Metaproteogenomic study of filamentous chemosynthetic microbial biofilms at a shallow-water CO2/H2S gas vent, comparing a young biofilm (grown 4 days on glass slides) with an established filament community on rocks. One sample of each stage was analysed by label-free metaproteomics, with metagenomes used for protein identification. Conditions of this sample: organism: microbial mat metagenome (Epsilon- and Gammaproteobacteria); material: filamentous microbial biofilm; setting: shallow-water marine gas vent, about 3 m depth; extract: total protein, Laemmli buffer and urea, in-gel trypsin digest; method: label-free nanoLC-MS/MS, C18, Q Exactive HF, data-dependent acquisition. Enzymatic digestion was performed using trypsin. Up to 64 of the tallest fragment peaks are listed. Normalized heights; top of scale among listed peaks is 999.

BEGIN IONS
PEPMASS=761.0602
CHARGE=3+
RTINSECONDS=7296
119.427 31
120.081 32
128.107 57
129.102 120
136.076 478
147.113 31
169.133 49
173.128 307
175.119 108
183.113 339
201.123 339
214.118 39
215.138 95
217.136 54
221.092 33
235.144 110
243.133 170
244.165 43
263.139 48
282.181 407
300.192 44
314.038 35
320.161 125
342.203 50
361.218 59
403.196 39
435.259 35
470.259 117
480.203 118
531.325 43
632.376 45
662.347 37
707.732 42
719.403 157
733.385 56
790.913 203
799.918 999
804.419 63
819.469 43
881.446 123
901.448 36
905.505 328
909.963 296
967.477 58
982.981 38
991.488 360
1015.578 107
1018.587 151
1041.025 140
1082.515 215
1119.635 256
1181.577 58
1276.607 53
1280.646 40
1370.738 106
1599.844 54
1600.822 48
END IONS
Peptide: VTVYGYPMGGHTISVSTGIVSR
Estimated confidence: confident
PTMs: none; Formula: C101H161N27O31S; Monoisotopic mass: 2280.1573 Da; Error: +0.7 ppm; Share of listed intensity explained: 77%; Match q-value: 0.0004; Neutral mass: 2280.159 Da; Residues the ladder does not order: V1-T2, P7-M8, G9-H11, S14-V15, G18-I19, V20-S21
Fragment ions: 136.076: immonium Y, 173.128: a2, 175.119: y1, 183.113: b2-H2O, 201.123: b2, 215.138: int. TI, 221.092: int. YG, 235.144: int. VY-CO, 263.139: int. VY, 282.181: b3-H2O, 300.192: b3, 320.161: int. VYG, 361.218: y3, 480.203: int. PMGGH, 531.325: y5, 632.376: y6, 719.403: y7, 790.913: y16-H2O++, 799.918: y16++, 881.446: y17++, 901.448: y18-NH3++, 905.505: y9, 909.963: y18++, 982.981: y19-NH3++, 991.488: y19++, 1018.587: y10, 1041.025: y20++, 1119.635: y11, 1370.738: y14